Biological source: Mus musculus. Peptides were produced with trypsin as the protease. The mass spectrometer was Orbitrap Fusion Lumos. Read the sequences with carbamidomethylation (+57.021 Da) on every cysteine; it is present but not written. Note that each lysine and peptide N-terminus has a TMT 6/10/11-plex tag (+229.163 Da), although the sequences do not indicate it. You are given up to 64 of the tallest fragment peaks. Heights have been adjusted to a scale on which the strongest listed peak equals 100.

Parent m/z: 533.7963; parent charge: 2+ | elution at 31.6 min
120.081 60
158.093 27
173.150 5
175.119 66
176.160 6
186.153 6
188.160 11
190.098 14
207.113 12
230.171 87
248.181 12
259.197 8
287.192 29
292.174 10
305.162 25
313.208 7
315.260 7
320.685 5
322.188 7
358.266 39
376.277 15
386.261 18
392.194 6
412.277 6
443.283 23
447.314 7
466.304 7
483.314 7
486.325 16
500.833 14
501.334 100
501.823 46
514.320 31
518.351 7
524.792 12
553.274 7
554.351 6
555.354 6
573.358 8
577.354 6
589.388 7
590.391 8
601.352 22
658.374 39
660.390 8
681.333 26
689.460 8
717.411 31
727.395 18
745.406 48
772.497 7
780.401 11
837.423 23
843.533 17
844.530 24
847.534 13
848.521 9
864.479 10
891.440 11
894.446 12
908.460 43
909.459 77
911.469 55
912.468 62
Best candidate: GVGASGSFR [0.99]
Mods: only the fixed ones | Molecular formula: C43[13C]4H76N13[15N]O14 | Intensity explained: 48% | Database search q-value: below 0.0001
Fragment assignments: imm F (120.081); y1-NH3 (158.093); y1 (175.119); tag ion (230.171); a1 (259.197); b1 (287.192); y2-NH3 (305.162); y2 (322.188); a2 (358.266); b2 (386.261); y3-NH3 (392.194); b3 (443.283); a4 (486.325); b4 (514.320); p-H2O²⁺ (524.792); y5 (553.274); a5 (573.358); b5 (601.352); b6 (658.374); y7 (681.333); a7 (717.411); b7-H2O (727.395); b7 (745.406); y8 (780.401)